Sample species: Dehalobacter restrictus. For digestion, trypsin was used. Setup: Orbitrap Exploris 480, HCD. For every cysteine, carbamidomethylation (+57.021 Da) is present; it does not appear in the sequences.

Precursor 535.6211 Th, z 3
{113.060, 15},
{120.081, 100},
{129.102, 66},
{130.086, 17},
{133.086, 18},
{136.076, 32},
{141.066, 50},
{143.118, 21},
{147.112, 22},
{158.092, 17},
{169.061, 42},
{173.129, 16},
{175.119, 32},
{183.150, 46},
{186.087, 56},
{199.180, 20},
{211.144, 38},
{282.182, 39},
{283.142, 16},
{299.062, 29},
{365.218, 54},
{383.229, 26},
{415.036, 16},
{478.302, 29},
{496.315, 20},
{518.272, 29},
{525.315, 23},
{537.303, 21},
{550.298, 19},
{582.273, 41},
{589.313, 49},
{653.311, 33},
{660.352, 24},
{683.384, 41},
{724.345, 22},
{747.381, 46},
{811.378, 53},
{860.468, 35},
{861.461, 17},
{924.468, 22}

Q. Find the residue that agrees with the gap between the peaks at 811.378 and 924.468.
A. The gap amounts to 113.090; the matching residue is leucine or isoleucine (L/I) at residue mass 113.084.

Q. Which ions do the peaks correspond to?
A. y(1) +R = 175.119, y(4) +M[+15.9949]M[+15.9949]L = 582.273, y(5) +A = 653.311, y(6) +A = 724.345, y(7) +S = 811.378, y(8) +L = 924.468, b(2) +AN = 186.087, b(3) +P = 283.142, y(4)-CH4SO = 518.272, y(5)-CH4SO = 589.313, y(6)-CH4SO = 660.352, y(7)-CH4SO = 747.381, y(8)-CH4SO = 860.468, b(2)-NH3 = 169.061, b(6)-H2O = 550.298, a(2) = 158.092, int(PLA) = 282.182, int(PLAT) = 383.229, int(PLATI) = 496.315

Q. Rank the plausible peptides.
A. ANPLATILSAAM[+15.9949]M[+15.9949]LR
Confidence in the match: almost certain

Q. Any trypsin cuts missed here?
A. The peptide contains none.

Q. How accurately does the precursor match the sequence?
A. The theoretical m/z is 535.6215, which gives an error of -0.7 ppm.

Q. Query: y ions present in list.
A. y1, y4, y5, y6, y7 and y8.

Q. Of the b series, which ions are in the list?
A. b2 and b3.